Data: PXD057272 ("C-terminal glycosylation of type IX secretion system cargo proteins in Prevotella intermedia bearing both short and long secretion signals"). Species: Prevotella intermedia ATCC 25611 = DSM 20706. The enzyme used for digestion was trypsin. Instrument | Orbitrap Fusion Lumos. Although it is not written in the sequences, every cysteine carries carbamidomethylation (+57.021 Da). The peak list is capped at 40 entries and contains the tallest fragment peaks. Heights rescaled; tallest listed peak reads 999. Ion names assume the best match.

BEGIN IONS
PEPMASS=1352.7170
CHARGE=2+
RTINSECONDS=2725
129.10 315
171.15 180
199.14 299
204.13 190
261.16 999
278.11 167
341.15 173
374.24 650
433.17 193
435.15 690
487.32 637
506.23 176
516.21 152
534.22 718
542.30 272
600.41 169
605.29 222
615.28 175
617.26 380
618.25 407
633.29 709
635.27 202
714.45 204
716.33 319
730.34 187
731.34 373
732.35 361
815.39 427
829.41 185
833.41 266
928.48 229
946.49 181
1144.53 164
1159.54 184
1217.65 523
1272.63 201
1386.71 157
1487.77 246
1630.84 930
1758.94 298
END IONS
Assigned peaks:
  129.10 y1-H2O
  171.15 a2
  199.14 b2
  204.13 y2
  261.16 y3
  278.11 int(NY)
  341.15 int(PEN)
  374.24 y4
  433.17 int(DW(diox)V)
  435.15 int(TDW(diox))
  487.32 y5
  534.22 int(VTDW(diox))
  600.41 y6
  605.29 a5
  615.28 b5-H2O
  618.25 int(PENYN)
  633.29 b5
  714.45 y7
  731.34 int(PENYNI)
  732.35 b6
  815.39 b7-H2O
  833.41 b7
  928.48 b8-H2O
  946.49 b8
  1217.65 y11
  1487.77 b13
  1630.84 y15
  1758.94 y16
ID: VVTDW(diox)VTIKPNTTPENYNILIGGK
Est. probability: 85%
Monoisotopic mass: 2703.4119 Da
Mass error: +2.8 ppm
Share of listed intensity explained: 81%
Cleavages seen: 13 of 23
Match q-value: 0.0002
Observed mass: 2703.419 Da